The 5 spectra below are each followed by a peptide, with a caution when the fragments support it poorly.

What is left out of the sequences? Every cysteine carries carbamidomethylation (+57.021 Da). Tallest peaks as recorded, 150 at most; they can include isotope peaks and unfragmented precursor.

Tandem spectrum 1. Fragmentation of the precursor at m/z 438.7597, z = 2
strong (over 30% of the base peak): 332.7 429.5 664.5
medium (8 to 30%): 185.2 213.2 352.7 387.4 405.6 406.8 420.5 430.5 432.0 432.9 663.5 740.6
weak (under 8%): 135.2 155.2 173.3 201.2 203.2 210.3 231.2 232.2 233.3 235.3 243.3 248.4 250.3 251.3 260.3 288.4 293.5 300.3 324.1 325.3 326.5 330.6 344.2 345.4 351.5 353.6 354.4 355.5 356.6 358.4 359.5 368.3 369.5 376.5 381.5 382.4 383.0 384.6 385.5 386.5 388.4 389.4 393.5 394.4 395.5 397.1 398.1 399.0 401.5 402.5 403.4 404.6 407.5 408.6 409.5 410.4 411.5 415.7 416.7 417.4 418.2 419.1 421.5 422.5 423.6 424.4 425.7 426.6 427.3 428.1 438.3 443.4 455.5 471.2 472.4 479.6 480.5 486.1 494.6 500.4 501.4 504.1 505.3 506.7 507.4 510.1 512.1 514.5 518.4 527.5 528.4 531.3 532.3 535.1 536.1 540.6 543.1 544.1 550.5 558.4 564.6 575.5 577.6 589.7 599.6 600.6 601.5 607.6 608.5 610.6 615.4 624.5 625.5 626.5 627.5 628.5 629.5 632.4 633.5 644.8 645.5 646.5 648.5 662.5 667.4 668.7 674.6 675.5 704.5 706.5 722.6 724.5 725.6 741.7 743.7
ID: LVEEGVPK[Label:13C(6)]
Estimated confidence: near certain
Formula: C33[13C]6H67N9O13; Calculated mass: 875.5060 Da; Mass error: -1.3 ppm; Backbone bonds with an ion: 3 of 7; Source protein: Acetyl-coenzyme A transporter 1 (SLC33A1, O00400); Position in protein: 335-342
Fragment annotation:
664.5,y_6
332.7,y_6++
213.2,b_2
471.2,b_4
627.5,b_6
135.2,y_1-H2O
185.2,a_2
429.5,prec-H2O++
472.4,b_4 iso1
628.5,b_6 iso1

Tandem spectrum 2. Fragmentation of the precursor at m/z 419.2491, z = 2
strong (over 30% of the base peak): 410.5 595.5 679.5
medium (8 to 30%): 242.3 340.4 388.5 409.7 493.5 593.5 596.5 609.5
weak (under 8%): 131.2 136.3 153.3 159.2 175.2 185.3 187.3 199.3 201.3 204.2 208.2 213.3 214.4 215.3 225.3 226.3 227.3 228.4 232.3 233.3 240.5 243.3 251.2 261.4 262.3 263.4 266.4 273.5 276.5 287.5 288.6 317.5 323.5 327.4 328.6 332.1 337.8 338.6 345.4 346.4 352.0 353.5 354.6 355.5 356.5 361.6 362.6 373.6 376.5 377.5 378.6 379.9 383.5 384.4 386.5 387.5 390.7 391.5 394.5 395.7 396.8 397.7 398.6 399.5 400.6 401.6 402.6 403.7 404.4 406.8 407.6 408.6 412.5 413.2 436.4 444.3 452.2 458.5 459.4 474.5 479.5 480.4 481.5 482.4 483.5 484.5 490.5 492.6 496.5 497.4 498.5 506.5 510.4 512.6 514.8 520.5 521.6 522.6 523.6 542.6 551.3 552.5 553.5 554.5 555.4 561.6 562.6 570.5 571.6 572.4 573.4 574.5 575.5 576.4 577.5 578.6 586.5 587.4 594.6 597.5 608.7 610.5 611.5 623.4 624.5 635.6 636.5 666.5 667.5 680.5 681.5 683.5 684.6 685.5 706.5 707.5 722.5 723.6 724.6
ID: GTWVQLK[Label:13C(6)]
Estimated confidence: near certain
Formula: C33[13C]6H62N10O10; Calculated mass: 836.4852 Da; Mass error: -1.8 ppm; Backbone bonds with an ion: 5 of 6; Source protein: Large ribosomal subunit protein eL21 (RPL21, P46778); Position in protein: 123-129
Fragment annotation:
153.3,y_1
266.4,y_2
394.5,y_3
493.5,y_4
679.5,y_5
340.4,y_5++
345.4,b_3
444.3,b_4
572.4,b_5
685.5,b_6
131.2,a_2
410.5,prec-H2O++
395.7,y_3 iso1
680.5,y_5 iso1

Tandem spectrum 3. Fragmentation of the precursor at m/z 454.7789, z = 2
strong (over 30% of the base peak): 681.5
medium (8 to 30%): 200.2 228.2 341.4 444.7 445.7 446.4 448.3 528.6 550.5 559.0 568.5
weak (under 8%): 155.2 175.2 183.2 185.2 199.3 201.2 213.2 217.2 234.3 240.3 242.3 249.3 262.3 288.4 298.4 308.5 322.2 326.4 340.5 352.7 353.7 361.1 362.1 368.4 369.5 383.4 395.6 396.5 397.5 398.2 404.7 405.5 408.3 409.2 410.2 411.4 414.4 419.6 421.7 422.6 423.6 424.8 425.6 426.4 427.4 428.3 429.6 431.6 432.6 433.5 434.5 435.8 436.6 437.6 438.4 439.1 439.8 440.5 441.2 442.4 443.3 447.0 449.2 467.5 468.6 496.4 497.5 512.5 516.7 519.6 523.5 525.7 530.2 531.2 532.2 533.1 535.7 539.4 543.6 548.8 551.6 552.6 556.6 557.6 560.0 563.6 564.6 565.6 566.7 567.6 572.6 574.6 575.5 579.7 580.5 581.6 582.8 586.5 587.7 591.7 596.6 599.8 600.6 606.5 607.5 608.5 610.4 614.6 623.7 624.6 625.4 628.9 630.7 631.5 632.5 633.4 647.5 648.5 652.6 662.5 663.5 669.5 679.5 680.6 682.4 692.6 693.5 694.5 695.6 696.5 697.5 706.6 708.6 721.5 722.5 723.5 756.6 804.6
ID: NIITNLSK[Label:13C(6)]
Estimated confidence: very likely
Formula: C33[13C]6H71N11O13; Calculated mass: 907.5434 Da; Mass error: -0.2 ppm; Backbone bonds with an ion: 3 of 7; Source protein: DNA topoisomerase 1 (TOP1, P11387); Position in protein: 292-299
Fragment annotation:
467.5,y_4
568.5,y_5
681.5,y_6
228.2,b_2
341.4,b_3
442.4,b_4
550.5,y_5-H2O
200.2,a_2
445.7,prec-H2O++
551.6,y_5-H2O iso1
682.4,y_6 iso1

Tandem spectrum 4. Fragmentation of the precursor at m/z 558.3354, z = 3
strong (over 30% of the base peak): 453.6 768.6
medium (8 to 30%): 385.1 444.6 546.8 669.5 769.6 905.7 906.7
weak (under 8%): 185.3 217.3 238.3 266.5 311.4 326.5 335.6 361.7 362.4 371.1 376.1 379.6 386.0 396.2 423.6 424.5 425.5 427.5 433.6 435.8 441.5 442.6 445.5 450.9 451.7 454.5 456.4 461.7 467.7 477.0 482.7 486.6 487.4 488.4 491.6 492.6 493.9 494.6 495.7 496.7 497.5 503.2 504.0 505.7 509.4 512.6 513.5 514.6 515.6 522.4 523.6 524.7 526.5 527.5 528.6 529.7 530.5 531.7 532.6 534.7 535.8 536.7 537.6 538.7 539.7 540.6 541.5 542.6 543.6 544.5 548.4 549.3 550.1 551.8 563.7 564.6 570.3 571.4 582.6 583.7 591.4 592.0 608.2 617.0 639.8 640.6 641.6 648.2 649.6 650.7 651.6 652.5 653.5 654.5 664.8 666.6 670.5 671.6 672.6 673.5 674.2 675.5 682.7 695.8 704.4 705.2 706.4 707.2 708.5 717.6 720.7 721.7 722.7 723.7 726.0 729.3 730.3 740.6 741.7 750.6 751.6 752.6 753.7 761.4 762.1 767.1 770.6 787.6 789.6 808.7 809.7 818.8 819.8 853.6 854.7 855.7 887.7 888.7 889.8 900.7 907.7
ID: QAQIEVVPSASALIIK[Label:13C(6)]
Estimated confidence: near certain
Formula: C69[13C]6H131N19O23; Calculated mass: 1671.9867 Da; Mass error: -1.4 ppm; Backbone bonds with an ion: 5 of 15; Source protein: Large ribosomal subunit protein uL11 (RPL12, P30050); Position in protein: 68-83
Fragment annotation:
650.7,y_6
905.7,y_9
453.6,y_9++
503.2,y_10++
669.5,b_6
768.6,b_7
385.1,b_7++
648.2,b_13++
761.4,b_15++
887.7,y_9-H2O
444.6,y_9-H2O++
750.6,b_7-H2O
751.6,b_7-NH3
546.8,b_11-H2O++
670.5,b_6 iso1
752.6,b_7-NH3 iso1
769.6,b_7 iso1
906.7,y_9 iso1

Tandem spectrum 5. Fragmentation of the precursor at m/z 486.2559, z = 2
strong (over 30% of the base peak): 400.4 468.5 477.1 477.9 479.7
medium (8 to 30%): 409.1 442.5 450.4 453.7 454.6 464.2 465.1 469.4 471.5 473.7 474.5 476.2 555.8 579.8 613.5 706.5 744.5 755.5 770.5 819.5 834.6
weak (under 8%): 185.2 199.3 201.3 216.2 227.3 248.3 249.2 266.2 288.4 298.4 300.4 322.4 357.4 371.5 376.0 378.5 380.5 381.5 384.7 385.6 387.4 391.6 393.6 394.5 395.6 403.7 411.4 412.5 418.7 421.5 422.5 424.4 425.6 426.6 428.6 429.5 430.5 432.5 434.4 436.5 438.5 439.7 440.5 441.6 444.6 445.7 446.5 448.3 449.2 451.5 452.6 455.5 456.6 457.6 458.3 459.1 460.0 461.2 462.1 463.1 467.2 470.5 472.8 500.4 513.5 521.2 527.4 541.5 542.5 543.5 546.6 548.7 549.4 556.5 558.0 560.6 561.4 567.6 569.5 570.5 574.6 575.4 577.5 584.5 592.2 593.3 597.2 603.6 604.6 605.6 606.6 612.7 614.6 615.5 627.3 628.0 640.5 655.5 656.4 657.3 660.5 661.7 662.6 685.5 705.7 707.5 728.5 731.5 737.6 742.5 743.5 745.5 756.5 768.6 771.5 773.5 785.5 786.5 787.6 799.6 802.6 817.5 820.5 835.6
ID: HQYYNLK[Label:13C(6)]
Estimated confidence: toss-up
Fragment annotation:
834.6,y_6
819.5,b_6
706.5,y_5 or b_5
477.1,prec-H2O++
820.5,b_6 iso1
835.6,y_6 iso1

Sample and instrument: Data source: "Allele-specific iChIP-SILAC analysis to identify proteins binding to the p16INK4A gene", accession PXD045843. Organism of origin: Homo sapiens. Experimental condition: strain: HCT116; material: cells; treatment: anti-FLAG immunoprecipitation (iChIP of p16INK4A locus). Proteins were cut into peptides with trypsin. Instrument: LTQ Orbitrap Velos (fragmentation by CID). Fragment m/z values are accurate only to about 0.5.